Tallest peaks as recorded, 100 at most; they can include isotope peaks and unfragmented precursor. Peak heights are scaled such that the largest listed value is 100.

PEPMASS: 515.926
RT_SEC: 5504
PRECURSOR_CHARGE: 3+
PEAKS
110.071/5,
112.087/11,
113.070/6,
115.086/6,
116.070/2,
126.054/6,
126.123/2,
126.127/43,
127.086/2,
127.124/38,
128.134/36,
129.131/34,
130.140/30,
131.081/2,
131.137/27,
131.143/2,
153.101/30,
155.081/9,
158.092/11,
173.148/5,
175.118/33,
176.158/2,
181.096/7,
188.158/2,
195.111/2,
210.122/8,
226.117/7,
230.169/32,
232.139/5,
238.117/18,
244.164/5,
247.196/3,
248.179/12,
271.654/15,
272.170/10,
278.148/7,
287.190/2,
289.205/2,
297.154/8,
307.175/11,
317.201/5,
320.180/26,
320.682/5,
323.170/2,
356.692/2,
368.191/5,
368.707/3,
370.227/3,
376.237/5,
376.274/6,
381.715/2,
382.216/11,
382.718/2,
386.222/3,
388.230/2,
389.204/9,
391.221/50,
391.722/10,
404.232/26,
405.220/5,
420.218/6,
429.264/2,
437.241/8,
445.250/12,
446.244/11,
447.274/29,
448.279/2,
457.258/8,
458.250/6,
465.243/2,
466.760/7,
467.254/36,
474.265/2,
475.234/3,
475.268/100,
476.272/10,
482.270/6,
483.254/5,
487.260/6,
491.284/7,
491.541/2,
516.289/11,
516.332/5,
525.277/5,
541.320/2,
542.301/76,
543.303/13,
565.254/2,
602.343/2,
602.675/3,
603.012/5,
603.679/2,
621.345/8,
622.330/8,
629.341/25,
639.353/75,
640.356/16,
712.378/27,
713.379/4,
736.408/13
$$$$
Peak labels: 475.268 b3, 542.301 y6, 639.353 y7, 126.127 reporter ion, 127.124 reporter ion, 128.134 reporter ion, 129.131 reporter ion, 175.118 y1, 230.169 cleaved tag, 130.140 reporter ion, 447.274 a3, 712.378 b6-H3PO4, 131.137 reporter ion, 404.232 b2, 320.180 y7^2+, 629.341 b5, 640.356 y7 isotope, 271.654 y6^2+, 543.303 y6 isotope, 736.408 y8, 445.250 y5, 112.087 imm R-NH3, 158.092 y1-NH3, 476.272 b3 isotope, 155.081 int(PG), 297.154 int(PGAA), 457.258 b3-H2O, 622.330 y7-NH3, 226.117 int(APG), 420.218 int(PPPGA), 487.260 y11-H3PO4^2+, 368.191 int(PGAAA), 320.682 y7^2+ isotope, 525.277 y6-NH3, 376.237 a2, 317.201 b1, 713.379 b6-H3PO4 isotope, 368.707 y8^2+, 386.222 b2-H2O, 195.111 int(PP), 323.170 int(PPGA), 465.243 int(PPGAAA), 289.205 a1, 448.279 a3 isotope, 388.230 y4, 127.086 int(PG-CO), 126.123 reporter ion, 131.143 reporter ion
What it could be:
* [+229.1629]-SSAPGT[+79.9663]PPPGAAAR 0.99
Modified residues: a TMT 6/10/11-plex tag on the N-terminus and phosphorylation on T6
Calculated monoisotopic mass: 1544.7551 Da
Cleavages seen: 10 of 13
Protein match: Uncharacterized protein (CHLRE_10g440550v5, A0A2K3DAH4)
Organism: Chlamydomonas reinhardtii
Order not shown by the fragments: P4-G5

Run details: Sample source (organism): Chlamydomonas reinhardtii. The study asks how the kinase CDKL5 (LF5) is activated by LF2 and how its loss changes cilia in Chlamydomonas. Purified flagella from wild type and lf5 mutant cells, along with CDKL5 mutant and rescued strains, were compared by TMT-labelled proteomics and phosphoproteomics. Each run holds a TMT mix of several strains. The digest was prepared with trypsin. These are HCD spectra.